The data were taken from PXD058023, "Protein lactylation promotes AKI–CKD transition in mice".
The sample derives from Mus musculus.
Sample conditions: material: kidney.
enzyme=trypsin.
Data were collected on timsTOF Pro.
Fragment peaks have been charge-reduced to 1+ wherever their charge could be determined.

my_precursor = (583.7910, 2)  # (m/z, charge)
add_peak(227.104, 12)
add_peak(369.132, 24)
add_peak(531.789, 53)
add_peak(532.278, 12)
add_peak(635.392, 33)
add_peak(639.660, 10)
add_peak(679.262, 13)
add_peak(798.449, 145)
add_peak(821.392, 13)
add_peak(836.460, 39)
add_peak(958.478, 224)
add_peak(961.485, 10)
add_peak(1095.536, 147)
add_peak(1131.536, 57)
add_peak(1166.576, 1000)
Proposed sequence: AHC[Carbamidomethyl]YFLTVR
Chance of being right: 99%
Molecular formula: C53H79N15O13S
Calculated mass: 1165.5702 Da
Precursor mass error: -2.4 ppm
Matched intensity: 87%
Bonds covered: 4 of 8
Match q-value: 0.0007
Protein's organism: Mus musculus
Stretches of unproven order: Y4-F5, L6-R9
Interpreted peaks: [(369.132, "b3"), (679.262, "b5"), (798.449, "y6"), (958.478, "y7"), (1095.536, "y8"), (1166.576, "p")]